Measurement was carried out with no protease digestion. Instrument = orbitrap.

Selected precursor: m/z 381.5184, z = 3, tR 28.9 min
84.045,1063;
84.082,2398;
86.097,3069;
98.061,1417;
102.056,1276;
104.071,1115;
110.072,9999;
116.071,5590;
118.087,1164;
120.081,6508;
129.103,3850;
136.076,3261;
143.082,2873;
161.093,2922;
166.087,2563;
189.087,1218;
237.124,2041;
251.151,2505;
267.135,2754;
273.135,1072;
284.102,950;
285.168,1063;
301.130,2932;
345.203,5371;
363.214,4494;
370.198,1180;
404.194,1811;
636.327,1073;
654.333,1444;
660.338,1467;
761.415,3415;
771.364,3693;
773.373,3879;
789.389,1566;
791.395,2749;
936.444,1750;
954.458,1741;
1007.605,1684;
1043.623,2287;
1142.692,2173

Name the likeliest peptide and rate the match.
STYHHLHTF
Estimated confidence: 99%

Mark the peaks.
110.072 is imm H, 120.081 is imm F, 136.076 is imm Y, 86.097 is imm L/I, 301.130 is YH internal, 161.093 is a2, 267.135 is y2, 791.395 is y6, 166.087 is y1, 251.151 is HL internal, 404.194 is y3, 936.444 is y7-H2O, 954.458 is y7, 654.333 is y5, 189.087 is b2, 636.327 is y5-H2O, 273.135 is YH-CO internal

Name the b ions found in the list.
b2.

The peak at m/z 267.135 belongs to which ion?
The ion at m/z 267.135 is y2, corresponding to the last 2 residues (TF), charge 1+.

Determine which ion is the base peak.
m/z 110.072 is identified as imm H, representing the immonium ion of histidine.